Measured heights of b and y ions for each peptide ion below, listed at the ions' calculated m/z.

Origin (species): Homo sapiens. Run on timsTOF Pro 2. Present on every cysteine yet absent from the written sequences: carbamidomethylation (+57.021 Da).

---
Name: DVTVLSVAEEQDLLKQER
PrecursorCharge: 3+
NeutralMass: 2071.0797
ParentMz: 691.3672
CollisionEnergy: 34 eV
mz_values: [772.90,829.44,679.85,393.75,929.50,878.98,316.15,729.38,560.32,644.33,901.51,786.48,515.29,579.81,304.16,673.40,1158.61,820.94,528.30,215.10,432.22,415.22,1358.69,1287.65,1029.57]
intensity_values: [100,97,51,50,42,41,37,35,33,32,31,30,29,28,27,25,25,24,23,20,19,18,11,10,7]
label: ["y13(2+)","y14(2+)","y11(2+)","y6(2+)","y16(2+)","y15(2+)","b3","y12(2+)","y4","y10(2+)","y7","y6","y8(2+)","y9(2+)","y2","y5","y9","b15(2+)","b5","b2","y3","b4","y11","y10","y8"]

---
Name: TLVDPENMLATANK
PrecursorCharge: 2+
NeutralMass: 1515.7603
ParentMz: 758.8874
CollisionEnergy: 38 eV
mz_values: [429.23,504.28,314.21,769.37,332.19,1088.54,526.29,433.24,991.49,1203.57,617.36,215.14,1302.64,862.45,748.40]
intensity_values: [100,73,54,44,42,42,40,35,33,33,32,32,31,31,24]
label: ["b4","y5","b3","b7","y3","y10","b5","y4","y9","y11","y6","b2","y12","y8","y7"]

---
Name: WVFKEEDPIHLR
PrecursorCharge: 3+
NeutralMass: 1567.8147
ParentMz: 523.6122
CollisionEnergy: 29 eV
mz_values: [642.34,318.20,538.35,425.26,635.40,934.43,1008.51,568.81,750.43]
intensity_values: [100,94,87,65,50,45,26,6,6]
label: ["y10(2+)","y5(2+)","y4","y3","y5","b7","y8","y9(2+)","y6"]

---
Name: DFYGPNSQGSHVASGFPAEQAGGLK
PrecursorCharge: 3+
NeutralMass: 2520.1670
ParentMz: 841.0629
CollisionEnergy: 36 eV
mz_values: [483.19,1020.00,752.83,806.91,1048.51,870.47,263.10,826.36,773.42,1130.04,426.17,1053.43]
intensity_values: [100,63,59,54,52,38,36,36,35,34,27,12]
label: ["b4","y21(2+)","b15(2+)","y17(2+)","y22(2+)","y9","b2","b16(2+)","y8","y23(2+)","b3","b10"]

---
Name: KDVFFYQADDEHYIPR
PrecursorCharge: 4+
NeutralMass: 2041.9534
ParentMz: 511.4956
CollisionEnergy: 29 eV
mz_values: [490.27,558.26,343.20,522.74,272.17,622.29,637.33,685.38,385.26,929.45,548.32,1115.51,814.42,1044.47]
intensity_values: [100,96,94,90,89,82,76,69,67,60,56,47,45,40]
label: ["b4","y9(2+)","b3","y8(2+)","y2","y10(2+)","b5","y5","y3","y7","y4","y9","y6","y8"]

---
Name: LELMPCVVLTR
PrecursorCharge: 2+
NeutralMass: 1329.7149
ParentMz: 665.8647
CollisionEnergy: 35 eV
mz_values: [844.47,389.25,356.22,243.13,975.51,587.39,584.31,1088.60,488.32,747.42]
intensity_values: [100,45,32,31,28,27,25,22,21,9]
label: ["y7","y3","b3","b2","y8","y5","b5","y9","y4","y6"]

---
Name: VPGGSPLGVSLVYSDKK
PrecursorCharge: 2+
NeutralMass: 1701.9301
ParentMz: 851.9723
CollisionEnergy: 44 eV
mz_values: [640.33,852.48,665.36,275.21,739.40,398.20,477.27,1095.60,608.34,939.51,764.43,1305.74]
intensity_values: [100,72,70,62,46,43,41,37,37,30,29,14]
label: ["y5","y7","b8","y2","y6","b5","y4","y10","b7","y8","b9","y12"]